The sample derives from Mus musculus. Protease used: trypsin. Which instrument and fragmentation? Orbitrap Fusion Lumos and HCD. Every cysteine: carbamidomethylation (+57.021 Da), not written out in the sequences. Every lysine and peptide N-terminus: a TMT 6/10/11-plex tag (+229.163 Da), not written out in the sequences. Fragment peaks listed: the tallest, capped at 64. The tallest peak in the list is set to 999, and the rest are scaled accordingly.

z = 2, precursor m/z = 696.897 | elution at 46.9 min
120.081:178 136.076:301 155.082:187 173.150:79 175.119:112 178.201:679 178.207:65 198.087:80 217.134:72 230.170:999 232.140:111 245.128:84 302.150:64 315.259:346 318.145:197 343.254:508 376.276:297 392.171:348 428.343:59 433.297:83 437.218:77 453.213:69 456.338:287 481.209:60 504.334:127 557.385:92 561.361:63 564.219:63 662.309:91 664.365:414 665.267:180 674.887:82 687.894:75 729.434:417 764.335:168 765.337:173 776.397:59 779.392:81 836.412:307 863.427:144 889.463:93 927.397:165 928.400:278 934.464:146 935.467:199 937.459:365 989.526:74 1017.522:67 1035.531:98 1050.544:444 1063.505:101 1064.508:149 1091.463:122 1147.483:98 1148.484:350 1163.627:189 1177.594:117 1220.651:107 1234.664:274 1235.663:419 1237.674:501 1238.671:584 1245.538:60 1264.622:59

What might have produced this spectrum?
LLTGDCQK (99%)

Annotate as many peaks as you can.
whole tag	230.170
b1	343.254
y7	1050.544
b5	729.434
y3	664.365
y6	937.459
a1	315.259
y5	836.412
y1	376.276
b2	456.338
y2	504.334
b6	889.463
b3	557.385
y4	779.392
precursor-H2O++	687.894
a7	989.526
b7	1017.522
a2	428.343

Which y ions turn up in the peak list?
y1, y2, y3, y4, y5, y6 and y7.

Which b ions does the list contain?
b1, b2, b3, b5, b6 and b7.